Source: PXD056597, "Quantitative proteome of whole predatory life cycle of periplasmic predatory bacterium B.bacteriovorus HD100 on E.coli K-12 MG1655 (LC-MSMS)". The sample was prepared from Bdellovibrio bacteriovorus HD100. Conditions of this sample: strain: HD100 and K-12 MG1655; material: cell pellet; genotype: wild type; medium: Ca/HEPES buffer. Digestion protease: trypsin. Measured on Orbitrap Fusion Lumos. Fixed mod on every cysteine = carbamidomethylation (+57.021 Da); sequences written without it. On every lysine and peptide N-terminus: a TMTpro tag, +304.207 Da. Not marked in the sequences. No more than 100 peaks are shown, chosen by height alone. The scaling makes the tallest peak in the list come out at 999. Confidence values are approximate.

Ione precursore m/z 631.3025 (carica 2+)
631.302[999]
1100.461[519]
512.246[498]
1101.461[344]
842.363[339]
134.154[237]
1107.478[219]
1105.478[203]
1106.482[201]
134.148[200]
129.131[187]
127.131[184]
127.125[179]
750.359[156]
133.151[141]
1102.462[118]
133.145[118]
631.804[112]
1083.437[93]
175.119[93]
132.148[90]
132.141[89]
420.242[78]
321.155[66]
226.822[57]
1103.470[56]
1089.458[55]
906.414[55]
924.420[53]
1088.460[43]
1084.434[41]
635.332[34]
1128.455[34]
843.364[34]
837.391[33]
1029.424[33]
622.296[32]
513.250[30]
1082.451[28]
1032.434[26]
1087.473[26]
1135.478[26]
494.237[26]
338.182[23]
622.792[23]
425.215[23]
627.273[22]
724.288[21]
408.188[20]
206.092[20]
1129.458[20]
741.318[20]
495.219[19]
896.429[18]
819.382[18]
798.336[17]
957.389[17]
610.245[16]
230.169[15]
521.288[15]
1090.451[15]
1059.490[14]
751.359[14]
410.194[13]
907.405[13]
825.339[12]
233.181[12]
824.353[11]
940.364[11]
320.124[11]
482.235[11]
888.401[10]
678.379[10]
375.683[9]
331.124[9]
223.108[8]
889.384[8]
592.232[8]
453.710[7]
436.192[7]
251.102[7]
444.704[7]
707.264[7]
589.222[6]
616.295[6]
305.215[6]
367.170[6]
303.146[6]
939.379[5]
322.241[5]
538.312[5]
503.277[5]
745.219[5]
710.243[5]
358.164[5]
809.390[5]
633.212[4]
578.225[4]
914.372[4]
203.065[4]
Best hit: DTNDSSYR, probability 99%
Modifications: only the fixed ones
Formula: C45[13C]7H81N13[15N]2O21
Calculated monoisotopic mass: 1260.5907 Da
Mass error: -0.2 ppm
Explained intensity: 64%
Bond coverage: 7 of 7
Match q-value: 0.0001
Protein match: Endonuclease/exonuclease/phosphatase domain-containing protein (Bd2360, Q6MKM8)
Residues: 83-90
Peak identities: 127.125 reporter ion | 127.131 reporter ion | 129.131 reporter ion | 132.141 reporter ion | 132.148 reporter ion | 133.145 reporter ion | 133.151 reporter ion | 134.148 reporter ion | 134.154 reporter ion | 175.119 y1+ | 203.065 internal-DS | 223.108 internal-SY-CO | 251.102 internal-SY | 305.215 cleaved tag | 321.155 y2-NH3+ | 331.124 internal-TND | 338.182 y2+ | 408.188 y3-NH3+ | 420.242 b1+ | 425.215 y3+ | 494.237 y4-H2O+ | 495.219 y4-NH3+ | 503.277 b2-H2O+ | 512.246 y4+ | 513.250 y4+ 13C | 521.288 b2+ | 610.245 y5-NH3+ | 622.296 precursor-H2O++ | 622.792 precursor-H2O++ 13C | 627.273 y5+ | 631.302 precursor++ | 631.804 precursor++ 13C | 635.332 b3+ | 724.288 y6-NH3+ | 741.318 y6+ | 750.359 b4+ | 751.359 b4+ 13C | 809.390 a5+ | 819.382 b5-H2O+ | 824.353 y7-H2O+ | 825.339 y7-NH3+ | 837.391 b5+ | 842.363 y7+ | 843.364 y7+ 13C | 896.429 a6+ | 906.414 b6-H2O+ | 924.420 b6+